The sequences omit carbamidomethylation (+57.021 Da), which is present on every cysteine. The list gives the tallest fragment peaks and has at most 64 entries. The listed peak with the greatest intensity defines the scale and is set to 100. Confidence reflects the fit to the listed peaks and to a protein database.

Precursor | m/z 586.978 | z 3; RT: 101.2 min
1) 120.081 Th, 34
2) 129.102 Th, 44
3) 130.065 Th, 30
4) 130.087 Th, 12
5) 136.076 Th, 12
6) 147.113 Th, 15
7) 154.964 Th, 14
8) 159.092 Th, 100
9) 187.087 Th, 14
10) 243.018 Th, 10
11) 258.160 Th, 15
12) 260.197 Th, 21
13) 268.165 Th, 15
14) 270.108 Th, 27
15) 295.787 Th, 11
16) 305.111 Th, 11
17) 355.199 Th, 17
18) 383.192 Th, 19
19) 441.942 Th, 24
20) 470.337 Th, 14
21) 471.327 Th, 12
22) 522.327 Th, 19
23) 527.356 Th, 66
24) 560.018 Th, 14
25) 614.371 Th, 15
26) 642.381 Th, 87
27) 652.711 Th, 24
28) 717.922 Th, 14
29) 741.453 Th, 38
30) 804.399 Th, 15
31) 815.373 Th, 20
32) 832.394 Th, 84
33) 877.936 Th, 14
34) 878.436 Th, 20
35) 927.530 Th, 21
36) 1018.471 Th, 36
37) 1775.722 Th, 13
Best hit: NDGRLFEWVDGPLIK, 0.99
Modified residues: none; Molecular formula: C81H123N21O23; Calculated mass: 1757.9101 Da; Bonds covered: 7 of 14; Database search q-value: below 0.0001; From protein: Midasin (LOC113494871, A0A7E5VLK3); Protein's organism: Trichoplusia ni
Explained peaks: 147.113 (y1), 260.197 (y2), 470.337 (y4), 527.356 (y5), 642.381 (y6), 741.453 (y7), 927.530 (y8), 832.394 (b7), 1018.471 (b8), 129.102 (y1-H2O), 130.087 (y1-NH3), 815.373 (b7-NH3), 804.399 (a7), 268.165 (int. GPL), 270.108 (int. DGP), 383.192 (int. DGPL), 120.081 (Imm-F), 159.092 (Imm-W)

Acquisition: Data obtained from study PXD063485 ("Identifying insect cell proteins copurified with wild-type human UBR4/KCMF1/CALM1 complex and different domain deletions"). The sample was sourced from Trichoplusia ni. Protease: trypsin. Fragmentation by HCD; spectra measured on Orbitrap Exploris 480.